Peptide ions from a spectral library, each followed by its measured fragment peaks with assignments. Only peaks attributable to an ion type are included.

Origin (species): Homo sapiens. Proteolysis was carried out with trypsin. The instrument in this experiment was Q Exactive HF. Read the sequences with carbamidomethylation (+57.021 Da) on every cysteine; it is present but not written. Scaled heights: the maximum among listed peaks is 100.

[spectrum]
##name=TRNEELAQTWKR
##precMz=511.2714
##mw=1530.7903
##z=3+
   Peak m/z Intensity %         ion
    101.072          12      imm. Q
    102.055          19      imm. E
    159.092           9      imm. W
    175.119          48         y1+
    200.102           6 internal AQ
    295.674           7        y4++
    303.214           7         y2+
    315.646           7        b5++
    350.701           6    y5-H2O++
    489.294          21         y3+
    501.245          19         b4+
    590.337          39         y4+
    630.285         100         b5+
    700.388           5     y5-H2O+
    701.374           6     y5-NH3+
    718.397          40         y5+
    743.367          38         b6+
    789.435          28         y6+
    814.405          24         b7+
Assignment confidence: 0.99

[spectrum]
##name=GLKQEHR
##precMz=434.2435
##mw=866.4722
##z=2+
   Peak m/z Intensity %         ion
    110.072          45      imm. H
    143.118          76         a2+
    157.109           5     y1-H2O+
    171.114           7         b2+
    175.119          66         y1+
    299.204           6         b3+
    312.180          61         y2+
    340.678          20    y5-NH3++
    349.191          25        y5++
    425.239           7 precursor-H2O++
    425.729           8 precursor-NH3++
    427.266           7         b4+
    441.219          35         y3+
    551.272           5     y4-H2O+
    552.254          19     y4-NH3+
    569.280         100         y4+
    697.376          47         y5+
Assignment confidence: 0.99

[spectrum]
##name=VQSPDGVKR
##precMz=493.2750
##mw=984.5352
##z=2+
   Peak m/z Intensity %         ion
    175.119          38         y1+
    211.108          37     b2-NH3+
    228.134          47         b2+
    315.167          10         b3+
    370.705           9    y7-H2O++
    459.302          56         y4+
    574.330          15         y5+
    671.387          65         y6+
    758.410         100         y7+
Assignment confidence: 0.99

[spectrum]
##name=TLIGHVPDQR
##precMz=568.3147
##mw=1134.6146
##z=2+
   Peak m/z Intensity %         ion
    101.071           2      imm. Q
    110.072          12      imm. H
    167.093           2 internal GH-CO
    175.120           7         y1+
    187.144          56         a2+
    195.087          16 internal GH
    209.141           4 internal HV-CO
    215.139          31         b2+
    237.135           9 internal HV
    285.167           5     y2-H2O+
    286.151           6     y2-NH3+
    294.155          12 internal GHV
    303.177         100         y2+
    308.172          14 internal IGH
    376.196           7        y6++
    404.707           9        y7++
    407.240           7 internal IGHV
    461.249           6        y8++
    498.230           6     y4-NH3+
    504.295           4     b5-H2O+
    515.257          45         y4+
    522.303          10         b5+
    593.378           2         a6+
    614.326          20         y5+
    621.372          10         b6+
    751.382           9         y6+
    808.405          36         y7+
    833.443           2         b8+
    921.489          18         y8+
Assignment confidence: 0.99